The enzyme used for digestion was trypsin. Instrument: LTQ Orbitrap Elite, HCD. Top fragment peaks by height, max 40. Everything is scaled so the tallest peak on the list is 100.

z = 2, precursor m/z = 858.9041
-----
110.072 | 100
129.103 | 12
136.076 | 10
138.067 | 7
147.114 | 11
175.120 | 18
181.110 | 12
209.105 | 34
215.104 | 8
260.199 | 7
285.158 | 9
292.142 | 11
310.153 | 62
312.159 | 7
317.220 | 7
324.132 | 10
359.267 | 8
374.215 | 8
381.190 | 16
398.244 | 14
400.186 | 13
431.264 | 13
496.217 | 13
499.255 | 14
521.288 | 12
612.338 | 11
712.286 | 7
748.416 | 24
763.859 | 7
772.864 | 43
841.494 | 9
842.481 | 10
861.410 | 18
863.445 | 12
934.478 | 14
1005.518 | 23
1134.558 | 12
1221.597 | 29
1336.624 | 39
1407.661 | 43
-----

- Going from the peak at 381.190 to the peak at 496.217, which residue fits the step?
  gap=115.027; residue=aspartate (D); residue mass=115.027

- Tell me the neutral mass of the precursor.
  That works out to 1715.794 Da: (m/z − 1.00728) × 2.

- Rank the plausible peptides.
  {"TAHADSEAADQVFAQR": "99%"}

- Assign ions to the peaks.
  175.120 = y1 | 374.215 = y3 | 521.288 = y4 | 748.416 = y6 | 863.445 = y7 | 934.478 = y8 | 1005.518 = y9 | 1134.558 = y10 | 1221.597 = y11 | 1336.624 = y12 | 1407.661 = y13 | 772.864 = y14(2+) | 310.153 = b3 | 381.190 = b4 | 496.217 = b5 | 712.286 = b7 | 763.859 = y14-18(2+) | 292.142 = b3-18 | 181.110 = internal AH-28 | 209.105 = internal AH | 324.132 = internal HAD | 110.072 = immonium H

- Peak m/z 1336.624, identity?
  The ion y12 accounts for m/z 1336.624: the last 12 residues (DSEAADQVFAQR), charge 1+.

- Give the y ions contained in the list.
  y1, y3, y4, y6, y7, y8, y9, y10, y11, y12, y13 and y14.